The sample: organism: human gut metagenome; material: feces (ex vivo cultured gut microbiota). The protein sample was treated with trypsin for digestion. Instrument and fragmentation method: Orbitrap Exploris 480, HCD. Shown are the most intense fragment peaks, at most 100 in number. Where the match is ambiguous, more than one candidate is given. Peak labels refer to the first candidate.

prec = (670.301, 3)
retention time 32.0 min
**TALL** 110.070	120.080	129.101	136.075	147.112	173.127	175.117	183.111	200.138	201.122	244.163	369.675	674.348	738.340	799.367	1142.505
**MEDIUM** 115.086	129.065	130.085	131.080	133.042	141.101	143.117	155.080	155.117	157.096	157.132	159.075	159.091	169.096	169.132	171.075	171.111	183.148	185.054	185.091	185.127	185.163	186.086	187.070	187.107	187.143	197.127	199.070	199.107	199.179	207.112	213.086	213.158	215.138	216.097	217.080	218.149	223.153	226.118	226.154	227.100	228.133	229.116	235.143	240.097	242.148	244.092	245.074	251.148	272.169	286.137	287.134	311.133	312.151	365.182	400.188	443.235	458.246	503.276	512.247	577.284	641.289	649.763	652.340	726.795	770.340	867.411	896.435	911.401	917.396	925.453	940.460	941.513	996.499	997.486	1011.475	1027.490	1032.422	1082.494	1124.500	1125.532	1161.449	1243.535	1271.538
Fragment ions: 147.11 (y(1) +K), 218.15 (y(2) +A), 365.18 (y(3) +M[Oxidation]), 512.25 (y(4) +F), 641.29 (y(5) +E), 738.34 (y(6) +P), 369.68 (y(6)++), 458.25 (b(4)), 799.37 (b(7) +PED), 400.19 (b(7)++), 1027.49 (b(9) +ID), 1142.51 (b(10) +D), 1271.54 (b(11) +E), 129.10 (y(1)-H2O), 130.09 (y(1)-NH3), 200.14 (y(2)-H2O), 201.12 (y(2)-NH3), 674.35 (y(6)-CH4SO), 1124.50 (b(10)-H2O), 120.08 (immonium F)
Candidates, best first:
- MGIRPEDIDDEPEFM[Oxidation]AK | very strong, 99%
Modifications: oxidation on M15 | Monoisotopic mass: 2007.8918 Da | Share of listed intensity explained: 36% | Bond coverage: 10 of 16 | Observed mass: 2007.881 Da